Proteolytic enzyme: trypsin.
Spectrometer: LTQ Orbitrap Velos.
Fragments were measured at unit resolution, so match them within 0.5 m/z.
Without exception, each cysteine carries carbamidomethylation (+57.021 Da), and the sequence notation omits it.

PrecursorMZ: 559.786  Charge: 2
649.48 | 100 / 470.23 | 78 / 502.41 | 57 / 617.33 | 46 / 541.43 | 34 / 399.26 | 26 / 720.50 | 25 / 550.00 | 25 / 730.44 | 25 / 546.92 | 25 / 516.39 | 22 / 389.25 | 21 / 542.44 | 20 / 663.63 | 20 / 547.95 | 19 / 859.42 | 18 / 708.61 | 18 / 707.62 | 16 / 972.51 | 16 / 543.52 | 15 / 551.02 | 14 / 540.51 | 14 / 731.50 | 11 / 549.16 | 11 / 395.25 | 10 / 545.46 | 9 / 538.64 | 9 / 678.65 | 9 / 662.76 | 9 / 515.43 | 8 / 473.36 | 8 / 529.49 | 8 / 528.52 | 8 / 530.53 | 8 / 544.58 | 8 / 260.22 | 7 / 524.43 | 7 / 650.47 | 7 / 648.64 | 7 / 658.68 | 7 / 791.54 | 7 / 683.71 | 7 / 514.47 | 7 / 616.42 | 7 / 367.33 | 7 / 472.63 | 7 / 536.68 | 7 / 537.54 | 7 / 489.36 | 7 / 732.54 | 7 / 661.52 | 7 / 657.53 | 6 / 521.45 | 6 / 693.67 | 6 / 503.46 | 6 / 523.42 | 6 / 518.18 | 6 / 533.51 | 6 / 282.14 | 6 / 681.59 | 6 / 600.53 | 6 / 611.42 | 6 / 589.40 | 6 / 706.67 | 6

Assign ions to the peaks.
260.22 -> y2, 389.25 -> y3, 399.26 -> b4, 470.23 -> b5, 502.41 -> y4, 503.46 -> y4 isotope, 617.33 -> b6, 649.48 -> y5, 650.47 -> y5 isotope, 720.50 -> y6, 730.44 -> b7, 731.50 -> b7 isotope, 791.54 -> y7, 859.42 -> b8, 972.51 -> b9

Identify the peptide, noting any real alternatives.
- [Gln->pyro-Glu]-QSEAAFLEIK | confident

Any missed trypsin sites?
Zero.

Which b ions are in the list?
b4, b5, b6, b7, b8 and b9.

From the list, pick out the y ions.
y2, y3, y4, y5, y6 and y7.

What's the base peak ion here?
Ion y5 is the peak at m/z 649.48: the last 5 residues (FLEIK), charge 1+.